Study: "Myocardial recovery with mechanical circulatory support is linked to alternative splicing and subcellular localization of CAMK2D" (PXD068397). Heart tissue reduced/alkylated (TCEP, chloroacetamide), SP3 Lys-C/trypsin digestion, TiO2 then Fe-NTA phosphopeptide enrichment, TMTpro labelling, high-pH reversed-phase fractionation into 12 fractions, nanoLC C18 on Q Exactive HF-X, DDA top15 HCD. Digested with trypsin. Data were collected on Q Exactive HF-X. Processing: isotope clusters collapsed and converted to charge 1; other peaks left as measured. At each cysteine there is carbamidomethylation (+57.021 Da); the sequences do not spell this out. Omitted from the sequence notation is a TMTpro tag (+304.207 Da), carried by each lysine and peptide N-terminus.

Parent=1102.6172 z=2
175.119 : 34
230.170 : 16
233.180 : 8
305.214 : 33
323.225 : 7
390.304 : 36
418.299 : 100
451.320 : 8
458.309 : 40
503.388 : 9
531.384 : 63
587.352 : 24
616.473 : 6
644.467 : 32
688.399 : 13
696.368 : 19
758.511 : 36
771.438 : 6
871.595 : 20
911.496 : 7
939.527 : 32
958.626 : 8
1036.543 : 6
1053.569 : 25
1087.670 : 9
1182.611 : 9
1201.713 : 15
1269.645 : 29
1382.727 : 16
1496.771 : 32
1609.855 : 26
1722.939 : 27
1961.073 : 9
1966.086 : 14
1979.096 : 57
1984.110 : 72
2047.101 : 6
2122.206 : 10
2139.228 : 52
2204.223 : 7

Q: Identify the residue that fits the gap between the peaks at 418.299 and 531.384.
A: A residue mass of 113.084, that of leucine or isoleucine (L/I), matches the observed gap of 113.085.

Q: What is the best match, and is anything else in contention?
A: LLLNLSENPAM[Oxidation]TEGLLR (very high, 98%)

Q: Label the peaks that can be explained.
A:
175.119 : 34 y1
230.170 : 16 n/a
233.180 : 8 n/a
305.214 : 33 intact tag
323.225 : 7 n/a
390.304 : 36 a1
418.299 : 100 b1
451.320 : 8 n/a
458.309 : 40 y4
503.388 : 9 a2
531.384 : 63 b2
587.352 : 24 y5
616.473 : 6 a3
644.467 : 32 b3
688.399 : 13 y6
696.368 : 19 n/a
758.511 : 36 b4
771.438 : 6 y7-CH4SO
871.595 : 20 b5
911.496 : 7 n/a
939.527 : 32 y9-CH4SO
958.626 : 8 b6
1036.543 : 6 n/a
1053.569 : 25 y10-CH4SO
1087.670 : 9 b7
1182.611 : 9 y11-CH4SO
1201.713 : 15 b8
1269.645 : 29 y12-CH4SO
1382.727 : 16 y13-CH4SO
1496.771 : 32 y14-CH4SO
1609.855 : 26 y15-CH4SO
1722.939 : 27 y16-CH4SO
1961.073 : 9 n/a
1966.086 : 14 n/a
1979.096 : 57 n/a
1984.110 : 72 n/a
2047.101 : 6 n/a
2122.206 : 10 n/a
2139.228 : 52 n/a
2204.223 : 7 p

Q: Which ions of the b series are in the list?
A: b1, b2, b3, b4, b5, b6, b7 and b8.

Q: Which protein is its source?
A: Armadillo repeat-containing protein 10 (ARMC10, Q8N2F6), residues 241 to 257.

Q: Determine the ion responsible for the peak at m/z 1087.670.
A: m/z 1087.670 corresponds to b7, i.e. the first 7 residues (LLLNLSE), charge 1+.

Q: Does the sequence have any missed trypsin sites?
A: Zero.